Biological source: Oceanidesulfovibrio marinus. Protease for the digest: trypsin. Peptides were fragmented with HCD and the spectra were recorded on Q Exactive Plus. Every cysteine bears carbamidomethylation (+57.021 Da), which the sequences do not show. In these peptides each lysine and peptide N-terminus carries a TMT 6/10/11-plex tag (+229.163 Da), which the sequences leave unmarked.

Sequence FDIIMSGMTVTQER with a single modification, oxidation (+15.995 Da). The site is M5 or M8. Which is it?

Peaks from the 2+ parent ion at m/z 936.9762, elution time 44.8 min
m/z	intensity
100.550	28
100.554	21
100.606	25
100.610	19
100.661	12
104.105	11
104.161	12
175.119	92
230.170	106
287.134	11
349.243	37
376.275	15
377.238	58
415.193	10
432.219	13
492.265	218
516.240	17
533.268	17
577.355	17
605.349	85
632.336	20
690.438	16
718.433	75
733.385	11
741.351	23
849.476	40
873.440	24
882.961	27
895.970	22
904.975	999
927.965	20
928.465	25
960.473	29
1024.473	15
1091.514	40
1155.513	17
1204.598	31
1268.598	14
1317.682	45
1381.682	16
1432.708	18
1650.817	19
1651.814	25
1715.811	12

The site turns out to be M8: FDIIMSGM(+15.99)TVTQER. There is a fit between b(5) at 849.476 and y(9) at 1024.473 and M8, and none between b(5) at 849.476 and y(9) at 1024.473 and M5.

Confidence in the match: confident
Peak assignments: 904.975 (parent-CH4SO++); 492.265 (b(2)); 230.170 (tag ion); 175.119 (y(1)); 605.349 (b(3)); 718.433 (b(4)); 377.238 (b(1)); 1317.682 (y(12)-CH4SO); 849.476 (b(5)); 1091.514 (y(10)-CH4SO); 349.243 (a(1)); 1204.598 (y(11)-CH4SO); 960.473 (y(9)-CH4SO); 928.465 (parent-NH3++); 873.440 (y(8)-CH4SO); 632.336 (y(5)); 927.965 (parent-H2O++); 1432.708 (y(13)-CH4SO); 1155.513 (y(10)); 533.268 (y(4)); 577.355 (a(3)); 516.240 (y(4)-NH3); 1381.682 (y(12)); 690.438 (a(4)); 1024.473 (y(9)); 1268.598 (y(11)); 432.219 (y(3)); 287.134 (y(2)-NH3); 733.385 (y(6)); 415.193 (y(3)-NH3)